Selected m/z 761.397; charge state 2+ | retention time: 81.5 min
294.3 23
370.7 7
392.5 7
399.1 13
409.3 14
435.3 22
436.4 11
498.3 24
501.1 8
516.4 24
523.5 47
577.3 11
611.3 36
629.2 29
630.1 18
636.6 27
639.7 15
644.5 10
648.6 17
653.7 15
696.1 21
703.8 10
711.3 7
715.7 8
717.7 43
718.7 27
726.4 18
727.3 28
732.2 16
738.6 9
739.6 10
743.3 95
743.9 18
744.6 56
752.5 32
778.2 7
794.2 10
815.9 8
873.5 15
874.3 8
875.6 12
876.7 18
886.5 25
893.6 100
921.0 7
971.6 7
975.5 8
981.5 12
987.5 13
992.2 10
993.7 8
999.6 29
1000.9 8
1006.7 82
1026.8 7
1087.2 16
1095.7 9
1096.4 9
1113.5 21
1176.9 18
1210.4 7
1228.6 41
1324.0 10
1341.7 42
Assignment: DTEGLIQEINDLR(+6), 99%
Mods: a heavy SILAC label on R13
Elemental formula: C57[13C]6H106N18O25
Theoretical neutral mass: 1520.7778 Da
Intensity explained: 50%
Bonds covered: 9 of 12
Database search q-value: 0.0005
Taxon: Mus musculus
Neutral mass: 1520.779 Da
Fragment annotation: y2 = 294.3, y3 = 409.3, b5-H2O = 498.3, b5 = 516.4, y4 = 523.5, b6-H2O = 611.3, b6 = 629.2, y5 = 636.6, y11^2 = 653.7, prec-H2O^2 = 752.5, y7-H2O = 875.6, b8 = 886.5, y7 = 893.6, a9 = 971.6, b9-H2O = 981.5, b9 = 999.6, y8 = 1006.7, b10-H2O = 1095.7, b10 = 1113.5, y10 = 1176.9, b11 = 1228.6, b12 = 1341.7

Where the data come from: Derived from Mus musculus. Proteins were subjected to digestion with trypsin. Which instrument? LTQ Orbitrap. Fragment m/z values are accurate only to about 0.5.